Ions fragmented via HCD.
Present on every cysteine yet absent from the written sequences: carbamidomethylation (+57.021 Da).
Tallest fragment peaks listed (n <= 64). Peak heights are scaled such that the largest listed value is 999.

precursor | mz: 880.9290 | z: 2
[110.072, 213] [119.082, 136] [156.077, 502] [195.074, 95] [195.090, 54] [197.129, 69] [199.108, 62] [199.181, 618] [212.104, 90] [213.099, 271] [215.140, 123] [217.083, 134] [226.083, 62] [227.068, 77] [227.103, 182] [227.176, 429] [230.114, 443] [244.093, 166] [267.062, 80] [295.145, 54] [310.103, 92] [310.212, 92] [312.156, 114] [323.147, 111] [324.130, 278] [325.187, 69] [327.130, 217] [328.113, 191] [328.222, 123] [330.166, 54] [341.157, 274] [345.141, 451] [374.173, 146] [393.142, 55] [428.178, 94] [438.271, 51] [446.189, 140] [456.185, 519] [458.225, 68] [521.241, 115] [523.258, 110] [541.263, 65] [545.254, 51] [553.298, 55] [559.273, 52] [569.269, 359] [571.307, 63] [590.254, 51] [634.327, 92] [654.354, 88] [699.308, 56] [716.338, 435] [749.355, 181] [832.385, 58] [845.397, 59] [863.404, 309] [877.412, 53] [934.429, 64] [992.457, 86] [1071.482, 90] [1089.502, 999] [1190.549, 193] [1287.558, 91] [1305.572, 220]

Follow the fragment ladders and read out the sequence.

In neutral form, the 2+ precursor at m/z 880.9290 has a mass of 1759.843 Da.

The y series goes from the C-terminus, and its starting value is water plus a proton (19.018):
y1 156.077: +137.059 = H
y2 213.099: +57.022 = G
y3 341.157: +128.058 = Q
y4 456.185: +115.028 = D
y5 569.269: +113.084 = L/I
y6 716.338: +147.069 = F
y7 863.404: +147.066 = F
y8 992.457: +129.053 = E
y9 1089.502: +97.045 = P
y10 1190.549: +101.047 = T
y11 1305.572: +115.023 = D
End of the y ladder to MH+: 455.28 = residues not identified by this step

b fragments, read from the N-terminus, starting with one proton (1.007):
b2 227.176: +226.169 = a gap consistent with L/I + L/I
b3 328.222: +101.046 = T
b5 571.307: +243.085 = tentatively D + Q, or E + N, or G + W, order unknown

Joining the ladders at b 328.222 and y 1305.572: 128.06 = Q

Together the steps give [226.169]TQDTPEFFLDQGH, with each open stretch written as its mass. I and L are not distinguished.

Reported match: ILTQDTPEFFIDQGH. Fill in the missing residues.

IL accounts for the 226.169 gap (calc. 226.168).
Calculated mass 1759.842 Da; observed 1759.843 Da.

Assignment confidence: firm
Fragment assignments: {"y9": 1089.502, "a2": 199.181, "y4": 456.185, "y1": 156.077, "TQD internal": 345.141, "TQ internal": 230.114, "y6": 716.338, "b2": 227.176, "y5": 569.269, "y7": 863.404, "y3-NH3": 324.130, "y3": 341.157, "y2": 213.099, "y11": 1305.572, "TQD-H2O internal": 327.130, "immonium H": 110.072, "y10": 1190.549, "PE internal": 227.103, "PEFFID internal": 749.355, "QD internal": 244.093, "PEF internal": 374.173, "TQDT internal": 446.189, "DT internal": 217.083, "LT internal": 215.140, "b3": 328.222, "PEFF internal": 521.241, "y3-H2O": 323.147, "FFID internal": 523.258, "b3-H2O": 310.212, "PEFFI internal": 634.327, "y11-H2O": 1287.558, "y9-H2O": 1071.482, "TQ-H2O internal": 212.104, "y8": 992.457, "LT-H2O internal": 197.129, "LTQD internal": 458.225, "b5": 571.307, "TP internal": 199.108, "y7-H2O": 845.397, "y6-NH3": 699.308, "b5-H2O": 553.298, "y2-H2O": 195.090, "FF internal": 295.145, "b4-H2O": 438.271, "y9 2+": 545.254}